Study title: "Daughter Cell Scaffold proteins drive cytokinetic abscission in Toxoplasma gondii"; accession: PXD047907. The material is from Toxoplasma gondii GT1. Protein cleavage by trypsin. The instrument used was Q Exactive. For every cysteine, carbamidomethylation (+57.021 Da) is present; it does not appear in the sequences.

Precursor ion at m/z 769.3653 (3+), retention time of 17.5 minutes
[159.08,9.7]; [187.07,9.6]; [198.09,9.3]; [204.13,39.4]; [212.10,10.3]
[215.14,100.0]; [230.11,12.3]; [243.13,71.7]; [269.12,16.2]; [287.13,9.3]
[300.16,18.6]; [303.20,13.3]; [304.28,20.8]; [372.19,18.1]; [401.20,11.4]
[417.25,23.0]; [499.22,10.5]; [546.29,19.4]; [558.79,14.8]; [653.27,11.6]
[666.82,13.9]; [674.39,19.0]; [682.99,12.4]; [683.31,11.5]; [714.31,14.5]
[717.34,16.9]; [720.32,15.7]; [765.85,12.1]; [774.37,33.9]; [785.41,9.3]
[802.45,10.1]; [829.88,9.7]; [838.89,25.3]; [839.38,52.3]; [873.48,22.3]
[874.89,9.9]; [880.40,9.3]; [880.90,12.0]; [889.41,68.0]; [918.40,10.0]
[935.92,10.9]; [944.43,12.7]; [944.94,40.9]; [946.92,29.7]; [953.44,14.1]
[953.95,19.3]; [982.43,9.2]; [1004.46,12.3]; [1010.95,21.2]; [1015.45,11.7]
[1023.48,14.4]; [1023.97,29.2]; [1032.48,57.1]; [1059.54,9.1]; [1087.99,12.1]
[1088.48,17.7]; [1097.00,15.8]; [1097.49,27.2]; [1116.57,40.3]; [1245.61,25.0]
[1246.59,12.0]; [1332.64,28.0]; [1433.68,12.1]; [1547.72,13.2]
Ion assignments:
204.13	y(2)
303.20	y(3)
417.25	y(4)
546.29	y(5)
674.39	y(6)
802.45	y(7)
873.48	y(8)
1059.54	y(10)
1116.57	y(11)
558.79	y(11)^2
1245.61	y(12)
1332.64	y(13)
666.82	y(13)^2
1433.68	y(14)
717.34	y(14)^2
1547.72	y(15)
774.37	y(15)^2
838.89	y(16)^2
889.41	y(17)^2
953.44	y(18)^2
1032.48	y(20)^2
1097.00	y(21)^2
243.13	b(2)
300.16	b(3)
401.20	b(4)
880.90	b(17)^2
785.41	y(7)-NH3
765.85	y(15)-NH3^2
829.88	y(16)-H2O^2
880.40	y(17)-H2O^2
944.43	y(18)-H2O^2
944.94	y(18)-NH3^2
1023.48	y(20)-H2O^2
1023.97	y(20)-NH3^2
1087.99	y(21)-H2O^2
1088.48	y(21)-NH3^2
215.14	a(2)
159.08	int GT
187.07	int EG
212.10	int TQ-H2O
230.11	int TQ
269.12	int GTQ-H2O
287.13	int GTQ
372.19	int KEN
953.95	y(18)^2+i
Leading candidate: IEGTQTENTSEGGEAQKENVGK [confident, 99%]
PTMs: none | Elemental formula: C92H152N28O41 | Mass error: +3.1 ppm | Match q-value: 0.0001 | Protein: Uncharacterized protein (TGGT1_251840, S7UZX7) | Protein positions: 55-76 | Stretches of unproven order: G13-E14, G21-K22